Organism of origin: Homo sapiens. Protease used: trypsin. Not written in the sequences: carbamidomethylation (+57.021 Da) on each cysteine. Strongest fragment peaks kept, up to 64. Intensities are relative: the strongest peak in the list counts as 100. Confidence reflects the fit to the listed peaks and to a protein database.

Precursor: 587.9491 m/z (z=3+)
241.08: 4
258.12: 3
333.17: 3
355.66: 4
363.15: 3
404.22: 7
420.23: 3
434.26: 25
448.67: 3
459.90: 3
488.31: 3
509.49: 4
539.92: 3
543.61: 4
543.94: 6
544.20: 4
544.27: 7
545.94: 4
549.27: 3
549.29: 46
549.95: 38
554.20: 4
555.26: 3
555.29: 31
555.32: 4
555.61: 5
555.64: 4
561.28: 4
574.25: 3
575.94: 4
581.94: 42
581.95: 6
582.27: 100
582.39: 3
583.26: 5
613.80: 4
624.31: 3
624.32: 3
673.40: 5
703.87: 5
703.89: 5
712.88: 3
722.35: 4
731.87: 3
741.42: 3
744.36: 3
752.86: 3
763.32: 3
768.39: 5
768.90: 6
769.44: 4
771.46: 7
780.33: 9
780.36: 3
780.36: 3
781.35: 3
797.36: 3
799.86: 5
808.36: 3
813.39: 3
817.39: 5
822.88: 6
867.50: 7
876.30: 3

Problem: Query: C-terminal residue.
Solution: K, that is, lysine.

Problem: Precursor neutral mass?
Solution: 1760.825 Da, calculated as (m/z − 1.00728) × 3.

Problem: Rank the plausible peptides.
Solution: QEEQRGS[+79.9663]PPLRAEGK
Posterior probability: 0.99

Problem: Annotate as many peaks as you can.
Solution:
333.17 y3
404.22 y4
673.40 y6
867.50 y8
434.26 y8++
624.31 y11++
752.86 y13++
817.39 y14++
808.36 b14++
703.87 y13-H3PO4++
744.36 y13-NH3++
768.39 y14-H3PO4++
241.08 b2-NH3
355.66 b6-H2O++
797.36 b7-H3PO4
799.86 b14-NH3++
555.29 precursor-H3PO4+++
581.94 precursor-H2O+++
582.27 precursor-NH3+++

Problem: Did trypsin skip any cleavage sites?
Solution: The chain stayed uncut after R5 and R11, which makes 2.

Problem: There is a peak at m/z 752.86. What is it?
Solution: The peak at m/z 752.86 belongs to y13++, i.e. the last 13 residues (EQRGSPPLRAEGK), charge 2+.

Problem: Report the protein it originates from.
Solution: Ganglioside-induced differentiation-associated protein 1 (GDAP1, Q8TB36), residues 5 to 19.